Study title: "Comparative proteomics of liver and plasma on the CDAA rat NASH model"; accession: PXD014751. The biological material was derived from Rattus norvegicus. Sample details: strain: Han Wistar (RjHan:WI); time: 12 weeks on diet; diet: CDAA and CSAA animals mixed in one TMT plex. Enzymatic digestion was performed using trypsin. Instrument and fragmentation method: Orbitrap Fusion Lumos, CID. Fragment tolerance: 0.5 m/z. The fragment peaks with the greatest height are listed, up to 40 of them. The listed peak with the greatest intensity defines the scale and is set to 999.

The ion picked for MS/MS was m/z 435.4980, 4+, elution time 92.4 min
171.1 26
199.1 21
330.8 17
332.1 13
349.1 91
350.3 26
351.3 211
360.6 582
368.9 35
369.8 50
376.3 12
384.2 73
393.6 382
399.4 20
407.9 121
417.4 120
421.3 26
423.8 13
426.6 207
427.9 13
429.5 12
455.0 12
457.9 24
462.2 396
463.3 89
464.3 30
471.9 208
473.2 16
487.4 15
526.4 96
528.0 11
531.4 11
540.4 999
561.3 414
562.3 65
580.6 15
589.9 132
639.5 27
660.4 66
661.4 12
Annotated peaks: 349.1: y3 +SSR | 462.2: y4 +I | 561.3: y5 +V | 660.4: y6 +V | 407.9: b5++ | 471.9: b7++ +GA | 540.4: b8++ +H | 360.6: b8+++ | 589.9: b9++ +V | 393.6: b9+++ | 639.5: b10++ +V | 426.6: b10+++ or y8-NH3++ | 562.3: y5 isotope | 661.4: y6 isotope
Putative peptide: (tmt)-RLAEDGAHVVISSR (firm, 99%)
Modifications: a TMT 6/10/11-plex tag on the N-terminus; Monoisotopic mass: 1737.9689 Da; Cleavages seen: 6 of 13; Protein match: Dehydrogenase/reductase SDR family member 4 (Dhrs4, Q8VID1); Position in protein: 52-65; Taxon: Rattus norvegicus; Observed mass: 1737.963 Da